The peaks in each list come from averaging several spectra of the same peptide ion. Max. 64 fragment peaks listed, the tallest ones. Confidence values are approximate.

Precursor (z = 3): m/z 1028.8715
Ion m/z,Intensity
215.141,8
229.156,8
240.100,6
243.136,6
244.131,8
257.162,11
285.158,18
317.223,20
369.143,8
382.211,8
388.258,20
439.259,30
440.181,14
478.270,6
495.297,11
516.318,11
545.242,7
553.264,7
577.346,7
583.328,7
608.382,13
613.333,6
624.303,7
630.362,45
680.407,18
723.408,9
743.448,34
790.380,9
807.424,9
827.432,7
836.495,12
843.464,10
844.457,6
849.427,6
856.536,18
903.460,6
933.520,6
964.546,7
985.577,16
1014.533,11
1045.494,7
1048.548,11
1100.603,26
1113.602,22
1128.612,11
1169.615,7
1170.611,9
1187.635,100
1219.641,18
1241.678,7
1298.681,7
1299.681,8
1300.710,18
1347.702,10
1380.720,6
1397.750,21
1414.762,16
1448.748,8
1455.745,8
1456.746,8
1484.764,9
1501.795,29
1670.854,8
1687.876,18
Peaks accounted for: 1187.64 (y(11)) | 630.36 (y(6)) | 743.45 (y(7)) | 439.26 (int(PILD)) | 1501.80 (y(14)) | 1100.60 (y(10)) | 1397.75 (b(13)) | 317.22 (y(3)) | 388.26 (y(4)) | 856.54 (y(8)) | 1687.88 (y(15)) | 285.16 (b(3)) | 1300.71 (y(12)) | 680.41 (int(PILDIQ)) | 985.58 (y(9)) | 1414.76 (y(13)) | 608.38 (b(6)) | 836.50 (b(8)) | 257.16 (a(3)) | 516.32 (y(5)) | 495.30 (b(5)) | 723.41 (b(7)) | 1170.61 (y(11)-NH3) | 1484.76 (y(14)-NH3) | 1299.68 (b(12) M+1) | 382.21 (b(4)) | 215.14 (int(EL-CO)) | 1670.85 (b(15)) | 964.55 (b(9)) | 1298.68 (b(12)) | 1169.62 (y(11)-H2O) | 1380.72 (b(13)-NH3) | 478.27 (b(5)-NH3) | 243.14 (int(EL)) | 613.33 (y(6)-NH3)
Potential peptides:
  GNIPILDIQYGNVWSNISDELLNQAGIK - near certain, 99%
Chemical formula: C138H218N36O44
Calculated monoisotopic mass: 3083.5928 Da
Bonds covered: 21 of 27
Residues the ladder does not order: G1-I3, Y10-N12, G26-K28

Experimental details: Species: Escherichia coli. Fragmentation technique: HCD.